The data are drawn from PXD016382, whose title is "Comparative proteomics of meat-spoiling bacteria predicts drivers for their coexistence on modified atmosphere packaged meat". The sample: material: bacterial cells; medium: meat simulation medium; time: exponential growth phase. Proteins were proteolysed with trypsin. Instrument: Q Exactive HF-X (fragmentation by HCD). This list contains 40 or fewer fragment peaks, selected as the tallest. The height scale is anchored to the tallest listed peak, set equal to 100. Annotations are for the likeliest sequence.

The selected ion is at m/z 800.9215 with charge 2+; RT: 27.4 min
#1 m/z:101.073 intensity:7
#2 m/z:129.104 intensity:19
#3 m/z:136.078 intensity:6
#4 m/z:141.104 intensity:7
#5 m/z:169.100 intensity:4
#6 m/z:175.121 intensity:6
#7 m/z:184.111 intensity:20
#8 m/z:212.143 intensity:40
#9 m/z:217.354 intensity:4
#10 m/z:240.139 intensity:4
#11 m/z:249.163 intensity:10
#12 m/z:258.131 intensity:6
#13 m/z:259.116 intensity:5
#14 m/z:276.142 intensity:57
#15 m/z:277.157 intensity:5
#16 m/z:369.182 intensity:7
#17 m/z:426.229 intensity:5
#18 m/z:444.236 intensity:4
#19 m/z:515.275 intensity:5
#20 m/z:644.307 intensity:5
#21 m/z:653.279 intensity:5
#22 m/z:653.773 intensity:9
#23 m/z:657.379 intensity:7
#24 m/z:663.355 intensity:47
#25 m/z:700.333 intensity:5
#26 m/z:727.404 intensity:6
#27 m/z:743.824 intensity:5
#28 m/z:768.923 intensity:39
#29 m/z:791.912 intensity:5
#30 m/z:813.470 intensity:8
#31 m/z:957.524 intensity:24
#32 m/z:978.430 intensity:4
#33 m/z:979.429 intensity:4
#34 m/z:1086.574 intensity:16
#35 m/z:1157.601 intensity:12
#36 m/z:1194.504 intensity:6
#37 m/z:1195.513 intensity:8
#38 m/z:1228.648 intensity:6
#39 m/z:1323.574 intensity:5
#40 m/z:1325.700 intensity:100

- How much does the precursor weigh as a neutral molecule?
  The m/z less the proton mass (1.00728), all multiplied by 2, is 1599.828 Da.

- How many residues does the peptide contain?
  Residues: 17.

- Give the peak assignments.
  175.121: y1, 657.379: y7, 813.470: y9, 957.524: y11, 1086.574: y12, 1157.601: y13, 1228.648: y14, 1325.700: y15, 663.355: y15 2+, 727.404: y16 2+, 276.142: b2, 444.236: b4, 515.275: b5, 212.143: b2-CH4SO, 258.131: b2-H2O, 259.116: b2-NH3, 426.229: b4-H2O, 768.923: precursor-CH4SO 2+, 791.912: precursor-H2O 2+, 141.104: internal PA-CO, 169.100: internal PA, 240.139: internal PAA, 369.182: internal PAAE

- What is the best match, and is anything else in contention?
  * M(ox)KPAAEGSGVTAGGPVR [near certain]

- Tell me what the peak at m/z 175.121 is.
  The ion at m/z 175.121 is y1, corresponding to the last residue (R), charge 1+.

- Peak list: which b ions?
  b2, b4 and b5.